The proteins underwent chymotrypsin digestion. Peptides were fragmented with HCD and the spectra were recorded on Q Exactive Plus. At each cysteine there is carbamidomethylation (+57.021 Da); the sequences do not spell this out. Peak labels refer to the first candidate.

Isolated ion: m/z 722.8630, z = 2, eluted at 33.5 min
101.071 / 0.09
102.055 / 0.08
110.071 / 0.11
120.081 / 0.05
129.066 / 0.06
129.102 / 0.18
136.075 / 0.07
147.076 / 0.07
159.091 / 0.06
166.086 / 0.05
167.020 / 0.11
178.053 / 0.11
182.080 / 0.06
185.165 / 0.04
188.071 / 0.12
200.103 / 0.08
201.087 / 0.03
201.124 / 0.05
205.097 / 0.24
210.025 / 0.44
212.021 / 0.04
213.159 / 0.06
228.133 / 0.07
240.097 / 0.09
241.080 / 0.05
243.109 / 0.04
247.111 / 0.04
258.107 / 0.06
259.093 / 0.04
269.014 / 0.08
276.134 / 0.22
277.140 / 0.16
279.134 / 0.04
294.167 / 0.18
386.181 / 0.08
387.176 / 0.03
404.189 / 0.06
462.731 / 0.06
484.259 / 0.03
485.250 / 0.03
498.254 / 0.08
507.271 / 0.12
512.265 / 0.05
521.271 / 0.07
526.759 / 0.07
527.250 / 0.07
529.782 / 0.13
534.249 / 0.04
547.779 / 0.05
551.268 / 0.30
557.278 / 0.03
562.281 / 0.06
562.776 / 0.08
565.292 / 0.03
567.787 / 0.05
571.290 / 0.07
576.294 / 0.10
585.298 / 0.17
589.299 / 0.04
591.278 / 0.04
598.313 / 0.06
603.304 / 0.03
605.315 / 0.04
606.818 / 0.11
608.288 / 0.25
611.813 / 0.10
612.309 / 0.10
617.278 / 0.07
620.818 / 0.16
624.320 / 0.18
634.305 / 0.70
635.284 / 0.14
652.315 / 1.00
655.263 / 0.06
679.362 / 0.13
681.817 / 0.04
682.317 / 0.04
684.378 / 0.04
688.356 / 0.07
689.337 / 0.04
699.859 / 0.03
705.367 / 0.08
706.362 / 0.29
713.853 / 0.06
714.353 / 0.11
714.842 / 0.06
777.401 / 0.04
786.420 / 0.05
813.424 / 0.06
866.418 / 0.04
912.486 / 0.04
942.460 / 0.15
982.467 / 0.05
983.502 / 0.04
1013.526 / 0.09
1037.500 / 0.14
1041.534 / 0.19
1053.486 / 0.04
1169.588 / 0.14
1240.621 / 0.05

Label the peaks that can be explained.
y1 +W	205.10
y2 +A	276.13
y3 +Q	404.19
b2 +EQ	258.11
b4 +AR	485.25
b6 +KA	684.38
b7 +E	813.42
b8 +E	942.46
b9 +V	1041.53
b9²⁺	521.27
b10 +Q	1169.59
b10²⁺	585.30
b11 +A	1240.62
b11²⁺	620.82
y3-H2O	386.18
b2-H2O	240.10
b2-NH3	241.08
b8-H2O²⁺	462.73
b9-H2O²⁺	512.27
b10-H2O²⁺	576.29
b11-H2O²⁺	611.81
b11-NH3²⁺	612.31
a1	102.06
precursor-H2O²⁺	713.85
precursor-NH3²⁺	714.35
imm. Q	101.07
imm. W	159.09

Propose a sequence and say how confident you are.
#1 EQARKAEEVQAW, probability 0.99

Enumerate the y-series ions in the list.
y1, y2 and y3.

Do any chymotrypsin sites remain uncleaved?
None present.